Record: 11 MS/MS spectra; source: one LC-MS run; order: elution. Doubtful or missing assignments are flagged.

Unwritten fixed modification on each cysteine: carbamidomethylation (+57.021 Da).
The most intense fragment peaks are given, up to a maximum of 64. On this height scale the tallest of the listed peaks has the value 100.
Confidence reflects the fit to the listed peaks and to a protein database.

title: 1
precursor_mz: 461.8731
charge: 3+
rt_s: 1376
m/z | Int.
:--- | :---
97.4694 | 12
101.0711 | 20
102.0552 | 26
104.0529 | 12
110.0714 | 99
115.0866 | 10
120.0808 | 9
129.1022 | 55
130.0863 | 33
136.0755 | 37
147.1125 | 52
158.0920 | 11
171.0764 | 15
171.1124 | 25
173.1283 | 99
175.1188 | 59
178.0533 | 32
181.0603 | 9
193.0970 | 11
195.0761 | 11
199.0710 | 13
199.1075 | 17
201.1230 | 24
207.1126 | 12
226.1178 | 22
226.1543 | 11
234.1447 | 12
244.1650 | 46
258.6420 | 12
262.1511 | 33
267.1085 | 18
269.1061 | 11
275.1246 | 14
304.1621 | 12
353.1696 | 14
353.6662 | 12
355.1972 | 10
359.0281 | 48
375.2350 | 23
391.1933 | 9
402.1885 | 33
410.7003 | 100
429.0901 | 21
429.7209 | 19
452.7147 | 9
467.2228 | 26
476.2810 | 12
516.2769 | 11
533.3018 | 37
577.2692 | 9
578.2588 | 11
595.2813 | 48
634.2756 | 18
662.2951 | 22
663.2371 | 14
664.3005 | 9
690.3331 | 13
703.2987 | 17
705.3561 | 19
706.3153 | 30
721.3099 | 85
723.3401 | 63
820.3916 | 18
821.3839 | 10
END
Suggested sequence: not identified

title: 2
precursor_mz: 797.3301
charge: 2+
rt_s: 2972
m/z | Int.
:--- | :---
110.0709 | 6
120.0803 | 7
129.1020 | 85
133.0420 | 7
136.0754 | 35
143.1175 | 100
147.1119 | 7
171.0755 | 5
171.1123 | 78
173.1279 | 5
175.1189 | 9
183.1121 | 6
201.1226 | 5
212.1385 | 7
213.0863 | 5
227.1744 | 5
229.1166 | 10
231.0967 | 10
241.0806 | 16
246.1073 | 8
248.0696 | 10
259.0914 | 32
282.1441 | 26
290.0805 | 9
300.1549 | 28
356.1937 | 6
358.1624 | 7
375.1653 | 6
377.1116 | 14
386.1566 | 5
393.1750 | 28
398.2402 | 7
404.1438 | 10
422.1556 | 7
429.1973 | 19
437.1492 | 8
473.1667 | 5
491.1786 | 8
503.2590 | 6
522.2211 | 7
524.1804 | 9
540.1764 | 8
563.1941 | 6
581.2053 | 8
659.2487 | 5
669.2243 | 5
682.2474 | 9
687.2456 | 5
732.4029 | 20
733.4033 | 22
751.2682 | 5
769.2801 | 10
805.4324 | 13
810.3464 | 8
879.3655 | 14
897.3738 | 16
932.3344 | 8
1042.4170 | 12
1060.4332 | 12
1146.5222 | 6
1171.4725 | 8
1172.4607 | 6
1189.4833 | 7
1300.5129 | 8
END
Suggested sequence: unidentified

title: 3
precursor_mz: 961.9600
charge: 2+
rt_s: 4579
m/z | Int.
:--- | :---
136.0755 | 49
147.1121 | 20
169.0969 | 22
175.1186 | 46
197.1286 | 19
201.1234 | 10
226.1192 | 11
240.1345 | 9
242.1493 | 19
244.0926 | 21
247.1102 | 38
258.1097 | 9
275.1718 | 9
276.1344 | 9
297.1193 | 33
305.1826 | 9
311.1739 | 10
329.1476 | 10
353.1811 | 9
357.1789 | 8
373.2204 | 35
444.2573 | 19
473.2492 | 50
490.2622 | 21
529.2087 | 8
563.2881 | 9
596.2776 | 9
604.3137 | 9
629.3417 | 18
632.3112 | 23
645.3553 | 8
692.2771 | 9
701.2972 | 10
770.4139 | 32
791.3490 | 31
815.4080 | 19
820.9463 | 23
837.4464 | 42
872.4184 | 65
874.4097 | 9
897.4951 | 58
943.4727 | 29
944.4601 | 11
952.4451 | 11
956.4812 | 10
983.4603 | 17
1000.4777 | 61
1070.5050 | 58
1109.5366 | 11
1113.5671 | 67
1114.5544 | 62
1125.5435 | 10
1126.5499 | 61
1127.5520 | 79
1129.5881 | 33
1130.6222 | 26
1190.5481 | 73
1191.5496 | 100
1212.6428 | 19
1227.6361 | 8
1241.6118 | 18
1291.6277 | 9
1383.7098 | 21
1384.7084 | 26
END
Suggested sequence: unassigned

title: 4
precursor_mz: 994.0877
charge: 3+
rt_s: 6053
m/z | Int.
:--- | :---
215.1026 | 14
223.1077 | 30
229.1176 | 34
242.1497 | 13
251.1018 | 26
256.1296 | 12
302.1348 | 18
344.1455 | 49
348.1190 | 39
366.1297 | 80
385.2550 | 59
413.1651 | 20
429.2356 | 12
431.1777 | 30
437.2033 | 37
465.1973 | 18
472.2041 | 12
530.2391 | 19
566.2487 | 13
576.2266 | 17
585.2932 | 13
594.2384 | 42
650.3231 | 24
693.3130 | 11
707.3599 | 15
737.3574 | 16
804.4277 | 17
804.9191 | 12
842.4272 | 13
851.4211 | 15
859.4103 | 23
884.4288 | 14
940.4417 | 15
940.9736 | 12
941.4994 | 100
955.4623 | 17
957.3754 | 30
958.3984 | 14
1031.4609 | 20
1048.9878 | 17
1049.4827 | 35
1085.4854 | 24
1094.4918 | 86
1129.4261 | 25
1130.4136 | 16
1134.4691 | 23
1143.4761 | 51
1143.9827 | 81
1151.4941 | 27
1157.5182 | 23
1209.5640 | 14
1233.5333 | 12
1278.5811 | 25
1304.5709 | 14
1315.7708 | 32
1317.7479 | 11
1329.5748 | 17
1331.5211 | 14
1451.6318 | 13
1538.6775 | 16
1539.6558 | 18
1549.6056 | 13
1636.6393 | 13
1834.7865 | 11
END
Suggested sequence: unknown

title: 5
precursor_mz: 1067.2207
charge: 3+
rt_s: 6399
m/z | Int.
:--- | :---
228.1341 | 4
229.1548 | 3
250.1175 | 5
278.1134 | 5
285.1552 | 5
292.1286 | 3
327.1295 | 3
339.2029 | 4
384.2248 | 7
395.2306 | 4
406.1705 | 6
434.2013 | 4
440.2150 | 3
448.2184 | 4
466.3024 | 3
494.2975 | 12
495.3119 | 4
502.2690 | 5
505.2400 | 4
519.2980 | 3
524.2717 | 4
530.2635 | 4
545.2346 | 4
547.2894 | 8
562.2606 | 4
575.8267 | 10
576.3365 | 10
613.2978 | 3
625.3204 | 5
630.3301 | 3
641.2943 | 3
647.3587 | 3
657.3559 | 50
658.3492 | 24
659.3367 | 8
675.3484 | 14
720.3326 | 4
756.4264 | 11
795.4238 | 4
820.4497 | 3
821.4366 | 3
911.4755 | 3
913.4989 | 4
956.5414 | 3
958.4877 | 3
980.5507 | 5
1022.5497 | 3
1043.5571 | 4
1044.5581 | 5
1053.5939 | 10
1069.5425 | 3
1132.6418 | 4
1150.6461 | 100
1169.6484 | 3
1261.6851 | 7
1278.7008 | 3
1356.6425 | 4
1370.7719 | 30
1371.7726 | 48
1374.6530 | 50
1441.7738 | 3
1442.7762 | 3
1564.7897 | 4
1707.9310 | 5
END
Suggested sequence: unknown

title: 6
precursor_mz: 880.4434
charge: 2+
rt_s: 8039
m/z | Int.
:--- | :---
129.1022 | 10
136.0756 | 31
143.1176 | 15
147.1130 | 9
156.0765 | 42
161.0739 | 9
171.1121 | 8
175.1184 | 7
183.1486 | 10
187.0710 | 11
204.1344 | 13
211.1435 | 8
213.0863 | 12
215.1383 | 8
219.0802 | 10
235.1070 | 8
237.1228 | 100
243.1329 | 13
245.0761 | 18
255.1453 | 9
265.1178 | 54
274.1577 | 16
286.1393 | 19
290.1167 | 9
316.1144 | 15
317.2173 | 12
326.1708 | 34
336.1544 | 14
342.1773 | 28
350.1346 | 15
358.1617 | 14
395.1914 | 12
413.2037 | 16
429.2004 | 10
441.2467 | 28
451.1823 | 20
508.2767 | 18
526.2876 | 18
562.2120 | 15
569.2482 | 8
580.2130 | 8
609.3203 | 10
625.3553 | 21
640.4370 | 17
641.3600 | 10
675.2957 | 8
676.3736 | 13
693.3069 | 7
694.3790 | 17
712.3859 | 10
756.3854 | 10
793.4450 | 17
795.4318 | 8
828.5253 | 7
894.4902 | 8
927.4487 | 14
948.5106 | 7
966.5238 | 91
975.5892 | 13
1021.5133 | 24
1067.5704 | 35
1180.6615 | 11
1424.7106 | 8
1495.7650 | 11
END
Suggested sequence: GEDM[+15.9949]LITGGRHPYLGK
Probability: 0.70
Also possible: something else, 0.30
Marked peaks: 129.1022: y1-H2O | 136.0756: immonium Y | 147.1130: y1 | 187.0710: b2 | 204.1344: y2 | 317.2173: y3 | 562.2120: b5 | 675.2957: b6 | 1067.5704: y10-H2O | 1180.6615: y11-H2O

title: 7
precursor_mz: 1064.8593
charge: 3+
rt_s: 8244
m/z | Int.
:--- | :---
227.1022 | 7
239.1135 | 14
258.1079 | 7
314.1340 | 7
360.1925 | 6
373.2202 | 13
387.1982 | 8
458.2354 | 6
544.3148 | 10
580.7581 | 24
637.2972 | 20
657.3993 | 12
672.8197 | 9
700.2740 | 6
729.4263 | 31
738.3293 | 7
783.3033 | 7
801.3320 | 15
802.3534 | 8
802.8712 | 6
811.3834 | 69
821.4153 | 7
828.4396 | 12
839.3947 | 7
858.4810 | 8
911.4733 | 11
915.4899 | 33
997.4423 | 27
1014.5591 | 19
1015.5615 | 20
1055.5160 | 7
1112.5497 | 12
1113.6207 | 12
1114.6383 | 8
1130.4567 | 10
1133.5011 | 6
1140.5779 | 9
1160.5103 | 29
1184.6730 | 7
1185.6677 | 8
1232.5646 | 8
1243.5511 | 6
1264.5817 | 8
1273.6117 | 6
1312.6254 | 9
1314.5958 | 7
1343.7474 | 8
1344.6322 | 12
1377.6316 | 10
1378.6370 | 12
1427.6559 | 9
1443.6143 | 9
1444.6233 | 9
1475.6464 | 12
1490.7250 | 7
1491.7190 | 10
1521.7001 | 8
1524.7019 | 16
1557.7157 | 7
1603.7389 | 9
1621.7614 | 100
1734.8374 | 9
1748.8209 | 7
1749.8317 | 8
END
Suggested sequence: not identified
Several fragments fit a peptide of similar m/z: SPEEGAETPVYLALLPPDAEGPHGQFVQDK, 3+, precursor 1064.52. Ions: 314.1340: b3 | 700.2740: b7 | 821.4153: y7 | 997.4423: b10 | 1112.5497: y10 | 1160.5103: b11 | 1312.6254: y12 | 1344.6322: b13 | 1427.6559: y13 | 1524.7019: y14 | 1621.7614: y15 | 1734.8374: y16

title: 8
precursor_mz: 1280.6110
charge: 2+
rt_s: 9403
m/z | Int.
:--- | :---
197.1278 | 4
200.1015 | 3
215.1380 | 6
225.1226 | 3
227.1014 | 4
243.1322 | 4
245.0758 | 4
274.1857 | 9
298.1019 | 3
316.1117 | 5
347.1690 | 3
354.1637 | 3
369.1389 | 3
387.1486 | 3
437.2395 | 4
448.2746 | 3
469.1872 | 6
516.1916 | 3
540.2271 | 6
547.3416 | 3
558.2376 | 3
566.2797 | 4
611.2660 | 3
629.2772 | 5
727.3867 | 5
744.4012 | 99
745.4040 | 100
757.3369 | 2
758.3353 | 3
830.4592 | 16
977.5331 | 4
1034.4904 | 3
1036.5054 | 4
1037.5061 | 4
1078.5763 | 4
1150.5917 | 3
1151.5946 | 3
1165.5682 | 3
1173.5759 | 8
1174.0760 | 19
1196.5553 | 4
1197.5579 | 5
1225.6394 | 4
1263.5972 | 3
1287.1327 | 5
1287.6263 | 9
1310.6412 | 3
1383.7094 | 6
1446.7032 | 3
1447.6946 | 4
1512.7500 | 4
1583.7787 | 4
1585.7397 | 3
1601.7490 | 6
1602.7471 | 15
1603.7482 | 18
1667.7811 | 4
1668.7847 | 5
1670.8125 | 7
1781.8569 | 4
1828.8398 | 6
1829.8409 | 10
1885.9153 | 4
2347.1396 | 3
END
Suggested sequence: no reliable match

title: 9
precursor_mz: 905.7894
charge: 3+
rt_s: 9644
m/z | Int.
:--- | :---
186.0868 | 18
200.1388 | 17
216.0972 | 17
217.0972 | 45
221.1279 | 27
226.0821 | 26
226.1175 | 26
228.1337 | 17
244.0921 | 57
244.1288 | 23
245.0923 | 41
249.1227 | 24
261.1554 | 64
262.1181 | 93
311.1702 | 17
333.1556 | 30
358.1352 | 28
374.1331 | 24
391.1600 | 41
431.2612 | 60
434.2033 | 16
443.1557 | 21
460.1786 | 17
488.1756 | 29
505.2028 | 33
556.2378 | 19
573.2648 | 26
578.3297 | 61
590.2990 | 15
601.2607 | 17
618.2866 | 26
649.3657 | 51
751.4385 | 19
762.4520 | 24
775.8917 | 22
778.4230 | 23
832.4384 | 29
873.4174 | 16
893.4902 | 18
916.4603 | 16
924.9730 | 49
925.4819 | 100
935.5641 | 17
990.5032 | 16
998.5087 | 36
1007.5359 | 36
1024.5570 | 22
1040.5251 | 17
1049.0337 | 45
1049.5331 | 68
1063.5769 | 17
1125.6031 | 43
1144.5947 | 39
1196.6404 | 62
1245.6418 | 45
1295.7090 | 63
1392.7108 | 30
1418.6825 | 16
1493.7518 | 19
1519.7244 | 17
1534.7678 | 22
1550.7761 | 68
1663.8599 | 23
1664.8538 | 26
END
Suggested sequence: no peptide assigned
Several fragments fit a peptide of similar m/z: SSVSGVVATVFGATGFLGR, 2+, precursor 906.49. Ions: 778.4230: y8 | 1024.5570: y10 | 1125.6031: y11 | 1196.6404: y12 | 1295.7090: y13

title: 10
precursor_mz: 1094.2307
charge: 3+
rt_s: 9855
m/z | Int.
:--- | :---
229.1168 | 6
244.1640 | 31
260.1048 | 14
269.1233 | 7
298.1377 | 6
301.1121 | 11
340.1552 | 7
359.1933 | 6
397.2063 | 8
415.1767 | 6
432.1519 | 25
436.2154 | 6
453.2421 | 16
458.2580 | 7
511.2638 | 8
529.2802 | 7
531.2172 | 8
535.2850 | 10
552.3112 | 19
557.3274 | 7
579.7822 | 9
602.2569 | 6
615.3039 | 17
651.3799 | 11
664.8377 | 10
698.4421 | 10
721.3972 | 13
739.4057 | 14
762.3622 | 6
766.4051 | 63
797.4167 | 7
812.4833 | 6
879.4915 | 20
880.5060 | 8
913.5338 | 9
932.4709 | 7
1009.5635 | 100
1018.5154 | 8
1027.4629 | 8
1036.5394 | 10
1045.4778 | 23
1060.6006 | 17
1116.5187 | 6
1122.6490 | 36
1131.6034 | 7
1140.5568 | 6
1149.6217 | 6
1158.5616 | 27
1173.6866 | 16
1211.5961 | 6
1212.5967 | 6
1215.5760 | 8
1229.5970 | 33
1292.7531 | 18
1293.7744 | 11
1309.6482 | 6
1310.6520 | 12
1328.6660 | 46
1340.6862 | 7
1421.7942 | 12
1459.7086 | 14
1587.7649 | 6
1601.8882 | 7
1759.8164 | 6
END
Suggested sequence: unassigned

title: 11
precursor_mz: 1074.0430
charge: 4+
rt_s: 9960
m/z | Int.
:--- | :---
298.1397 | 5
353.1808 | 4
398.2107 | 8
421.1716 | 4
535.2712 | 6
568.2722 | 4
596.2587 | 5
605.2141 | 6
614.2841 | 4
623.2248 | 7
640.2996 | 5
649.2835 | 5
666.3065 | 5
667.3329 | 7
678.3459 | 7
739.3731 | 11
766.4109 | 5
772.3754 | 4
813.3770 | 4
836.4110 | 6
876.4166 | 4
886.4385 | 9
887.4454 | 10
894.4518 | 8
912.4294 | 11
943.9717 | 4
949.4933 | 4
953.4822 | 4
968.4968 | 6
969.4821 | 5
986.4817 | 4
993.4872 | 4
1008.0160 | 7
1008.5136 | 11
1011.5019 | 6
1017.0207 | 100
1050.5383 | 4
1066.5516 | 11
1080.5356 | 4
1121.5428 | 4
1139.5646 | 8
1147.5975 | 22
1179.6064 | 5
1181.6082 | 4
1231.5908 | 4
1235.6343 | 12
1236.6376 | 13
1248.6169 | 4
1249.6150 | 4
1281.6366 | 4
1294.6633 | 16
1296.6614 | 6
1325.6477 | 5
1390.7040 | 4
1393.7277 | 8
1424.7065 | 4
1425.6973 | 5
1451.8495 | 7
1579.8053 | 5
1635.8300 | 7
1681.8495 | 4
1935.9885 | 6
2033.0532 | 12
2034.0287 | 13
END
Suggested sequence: unidentified

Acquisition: Taxonomy: Mus musculus. Recorded for this sample: genotype: wild type. Enzyme: trypsin. The instrument in this experiment was Q Exactive Plus; ions were fragmented by HCD.